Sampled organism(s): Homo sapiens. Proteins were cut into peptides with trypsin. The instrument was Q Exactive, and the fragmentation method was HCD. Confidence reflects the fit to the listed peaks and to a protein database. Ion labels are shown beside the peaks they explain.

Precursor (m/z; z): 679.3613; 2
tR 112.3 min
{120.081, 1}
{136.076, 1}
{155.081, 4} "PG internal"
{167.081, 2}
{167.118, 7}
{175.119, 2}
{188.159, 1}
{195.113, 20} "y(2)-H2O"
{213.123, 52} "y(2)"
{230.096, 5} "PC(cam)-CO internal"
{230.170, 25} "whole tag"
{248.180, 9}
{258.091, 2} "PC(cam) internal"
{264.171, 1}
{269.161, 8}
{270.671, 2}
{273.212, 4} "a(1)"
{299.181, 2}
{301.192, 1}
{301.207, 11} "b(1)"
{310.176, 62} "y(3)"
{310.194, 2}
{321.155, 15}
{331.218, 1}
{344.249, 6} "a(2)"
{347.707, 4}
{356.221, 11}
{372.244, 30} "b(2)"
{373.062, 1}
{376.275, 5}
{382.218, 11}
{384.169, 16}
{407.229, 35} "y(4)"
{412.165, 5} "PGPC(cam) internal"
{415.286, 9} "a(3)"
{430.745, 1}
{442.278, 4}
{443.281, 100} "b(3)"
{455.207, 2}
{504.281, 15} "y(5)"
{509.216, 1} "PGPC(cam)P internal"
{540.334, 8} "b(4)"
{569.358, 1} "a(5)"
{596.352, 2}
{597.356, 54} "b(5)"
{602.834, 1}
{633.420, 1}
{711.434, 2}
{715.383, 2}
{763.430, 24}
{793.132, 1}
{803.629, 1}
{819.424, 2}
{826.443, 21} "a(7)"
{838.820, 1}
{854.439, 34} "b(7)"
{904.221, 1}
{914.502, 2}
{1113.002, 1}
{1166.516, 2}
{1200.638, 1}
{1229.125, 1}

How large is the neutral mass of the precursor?
1356.708 Da, calculated as (m/z − 1.00728) × 2.

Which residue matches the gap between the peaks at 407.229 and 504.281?
Observed 97.052, residue mass 97.053, matched to proline (P).

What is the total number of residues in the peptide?
12 amino acid residues.

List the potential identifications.
1. (tmt)-AAAPGPC(cam)PPPPP (confident, 99%)

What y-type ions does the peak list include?
y2, y3, y4 and y5.

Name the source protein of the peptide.
Transmembrane glycoprotein NMB (GPNMB, Q14956), residues 317 to 328.

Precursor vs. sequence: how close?
Against the calculated m/z of 679.3604, the error is +1.3 ppm.

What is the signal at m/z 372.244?
Peak at m/z 372.244, assigned b(2): the first 2 residues (AA), charge 1+.